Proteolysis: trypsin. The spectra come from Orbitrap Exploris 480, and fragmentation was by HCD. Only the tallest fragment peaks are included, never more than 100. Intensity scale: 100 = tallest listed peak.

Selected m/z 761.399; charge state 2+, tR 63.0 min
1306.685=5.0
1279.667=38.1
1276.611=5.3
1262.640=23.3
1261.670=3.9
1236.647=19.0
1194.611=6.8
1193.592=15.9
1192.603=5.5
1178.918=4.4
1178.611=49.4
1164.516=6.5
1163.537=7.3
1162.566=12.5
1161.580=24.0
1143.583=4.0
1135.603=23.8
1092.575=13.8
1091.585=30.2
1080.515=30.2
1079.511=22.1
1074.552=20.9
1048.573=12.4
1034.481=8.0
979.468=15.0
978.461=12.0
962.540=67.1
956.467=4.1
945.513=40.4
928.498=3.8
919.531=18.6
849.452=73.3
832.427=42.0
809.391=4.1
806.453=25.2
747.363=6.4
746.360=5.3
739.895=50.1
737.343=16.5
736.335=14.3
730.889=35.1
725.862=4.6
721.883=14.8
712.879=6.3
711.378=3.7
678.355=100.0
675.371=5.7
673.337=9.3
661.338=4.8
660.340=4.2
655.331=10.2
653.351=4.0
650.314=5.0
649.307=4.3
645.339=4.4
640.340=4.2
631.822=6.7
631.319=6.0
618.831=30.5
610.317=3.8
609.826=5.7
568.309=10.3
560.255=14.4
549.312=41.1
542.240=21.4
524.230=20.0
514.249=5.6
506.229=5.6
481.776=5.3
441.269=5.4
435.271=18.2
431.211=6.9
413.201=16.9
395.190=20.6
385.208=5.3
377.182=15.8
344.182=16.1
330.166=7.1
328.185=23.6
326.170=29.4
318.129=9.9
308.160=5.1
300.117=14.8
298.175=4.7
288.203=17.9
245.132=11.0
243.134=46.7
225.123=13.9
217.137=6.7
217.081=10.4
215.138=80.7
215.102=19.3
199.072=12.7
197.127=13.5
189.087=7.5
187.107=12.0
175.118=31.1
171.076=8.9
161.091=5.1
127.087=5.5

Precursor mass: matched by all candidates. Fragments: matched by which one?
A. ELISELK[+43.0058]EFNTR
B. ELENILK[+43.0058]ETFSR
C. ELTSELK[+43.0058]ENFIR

C, which is ELTSELK[+43.0058]ENFIR. b and y ions with a match: 4 for A, 4 for B and 17 for C.

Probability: 90%
Identified fragments:
* 161.091 = int TS-28
* 171.076 = int TS-18
* 175.118 = y(1)
* 189.087 = int TS
* 199.072 = int SE-18
* 215.138 = a(2)
* 217.081 = int SE
* 225.123 = b(2)-18
* 243.134 = b(2)
* 288.203 = y(2)
* 300.117 = int TSE-18
* 318.129 = int TSE
* 326.170 = b(3)-18
* 330.166 = int SEL
* 344.182 = b(3)
* 413.201 = b(4)-18
* 431.211 = b(4)
* 435.271 = y(3)
* 481.776 = y(7)^2+
* 542.240 = b(5)-18
* 549.312 = y(4)
* 560.255 = b(5)
* 631.822 = y(10)-17^2+
* 640.340 = y(10)^2+
* 655.331 = b(6)-18
* 660.340 = y(5)-18
* 661.338 = y(5)-17
* 673.337 = b(6)
* 678.355 = y(5)
* 832.427 = y(6)-17
* 849.452 = y(6)
* 945.513 = y(7)-17
* 956.467 = b(8)-17
* 962.540 = y(7)
* 1074.552 = y(8)-17
* 1091.585 = y(8)
* 1161.580 = y(9)-17
* 1178.611 = y(9)
* 1262.640 = y(10)-17
* 1279.667 = y(10)